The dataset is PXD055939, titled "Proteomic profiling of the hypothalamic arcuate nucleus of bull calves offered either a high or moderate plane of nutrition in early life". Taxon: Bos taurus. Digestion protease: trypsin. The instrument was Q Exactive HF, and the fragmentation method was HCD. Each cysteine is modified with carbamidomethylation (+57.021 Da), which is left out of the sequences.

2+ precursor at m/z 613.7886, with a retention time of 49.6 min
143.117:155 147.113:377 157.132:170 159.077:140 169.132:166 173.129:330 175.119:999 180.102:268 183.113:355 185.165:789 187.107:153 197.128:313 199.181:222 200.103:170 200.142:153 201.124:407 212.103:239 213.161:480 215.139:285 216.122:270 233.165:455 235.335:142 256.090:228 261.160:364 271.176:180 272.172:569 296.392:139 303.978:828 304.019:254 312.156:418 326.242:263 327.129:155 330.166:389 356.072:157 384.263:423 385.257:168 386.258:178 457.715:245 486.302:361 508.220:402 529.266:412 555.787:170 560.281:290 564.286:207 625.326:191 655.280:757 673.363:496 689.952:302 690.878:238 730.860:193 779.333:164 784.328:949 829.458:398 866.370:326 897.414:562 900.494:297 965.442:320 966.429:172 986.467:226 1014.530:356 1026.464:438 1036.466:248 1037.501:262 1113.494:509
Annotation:
147.113 → y1
508.220 → y4
784.328 → y6
897.414 → y7
1026.464 → y8
1113.494 → y9
201.124 → b2
330.166 → b3
183.113 → b2-H2O
312.156 → b3-H2O
173.129 → a2
Peptide candidates:
1. LSELEFCNSK | 99%
Modifications: only the fixed ones | Elemental formula: C52H83N13O19S | Theoretical neutral mass: 1225.5649 Da | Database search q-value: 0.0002 | From protein: Periplakin (PPL, F1N2K8) | Residues: 1656-1665